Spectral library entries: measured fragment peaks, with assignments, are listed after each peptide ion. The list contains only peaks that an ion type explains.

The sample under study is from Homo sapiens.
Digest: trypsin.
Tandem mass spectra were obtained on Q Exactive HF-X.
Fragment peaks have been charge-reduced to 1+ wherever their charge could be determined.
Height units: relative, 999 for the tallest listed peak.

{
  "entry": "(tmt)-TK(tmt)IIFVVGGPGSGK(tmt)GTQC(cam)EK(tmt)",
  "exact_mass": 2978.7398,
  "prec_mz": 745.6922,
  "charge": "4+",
  "peaks": [[101.071,54,"immonium Q"],[102.055,63,"immonium E"],[120.081,127,"immonium F"],[133.043,37,"immonium C(cam)"],[230.171,762,"intact tag"],[331.219,30,"b1+"],[376.277,182,"y1+"],[505.320,40,"y2+"],[665.349,77,"y3+"],[688.478,125,"b2+"],[773.567,177,"a3+"],[793.409,32,"y4+"],[801.562,359,"b3+"],[886.651,168,"a4+"],[914.646,556,"b4+"],[951.477,69,"y6+"],[1033.722,133,"a5+"],[1061.715,999,"b5+"],[1132.789,139,"a6+"],[1160.785,676,"b6+"],[1259.854,205,"b7+"],[1316.873,102,"b8+"],[1365.759,54,"y8+"],[1373.896,72,"b9+"],[1452.787,47,"y9+"],[1509.812,29,"y10+"],[1606.865,278,"y11+"],[1663.886,186,"y12+"],[1720.910,537,"y13+"],[1819.982,244,"y14+"],[1919.045,88,"y15+"],[2066.116,76,"y16+"],[2979.751,506,"precursor+"]]
}
ID confidence: 0.99

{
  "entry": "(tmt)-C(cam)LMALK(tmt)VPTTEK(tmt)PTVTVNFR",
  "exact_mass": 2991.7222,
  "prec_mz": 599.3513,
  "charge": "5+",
  "peaks": [[102.055,25,"immonium E"],[104.053,106,"immonium M"],[120.081,107,"immonium F"],[171.113,65,"int. PT-CO"],[173.129,33,"int. TV-CO"],[175.119,87,"y1+"],[181.098,45,"int. PT-H2O"],[199.108,46,"int. PT"],[201.124,36,"int. TV"],[230.171,874,"intact tag"],[305.162,26,"y2-NH3+"],[362.206,43,"a1+"],[390.202,224,"b1+"],[419.205,35,"y3-NH3+"],[429.340,26,"int. K(tmt)V-CO"],[436.231,58,"y3+"],[457.335,29,"int. K(tmt)V"],[471.350,66,"int. LK(tmt)"],[475.291,36,"a2+"],[487.309,29,"int. EK(tmt)"],[503.286,353,"b2+"],[535.303,71,"y4+"],[542.388,144,"int. ALK(tmt)"],[634.327,204,"b3+"],[636.350,111,"y5+"],[705.364,271,"b4+"],[735.416,51,"y6+"],[786.459,92,"int. PTTEK(tmt)"],[818.447,46,"b5+"],[836.466,53,"y7+"],[933.518,184,"y8+"],[1147.712,165,"a6+"],[1175.707,999,"b6+"],[1246.781,103,"a7+"],[1274.776,252,"b7+"],[1290.776,104,"y9+"],[1419.819,42,"y10+"],[1520.867,123,"y11+"],[1621.915,96,"y12+"],[1700.958,76,"y13-H2O+"],[1718.969,355,"y13+"],[2032.232,34,"a12+"],[2042.218,31,"b12-H2O+"],[2060.227,55,"b12+"],[2175.297,25,"y15+"]]
}
ID confidence: 0.99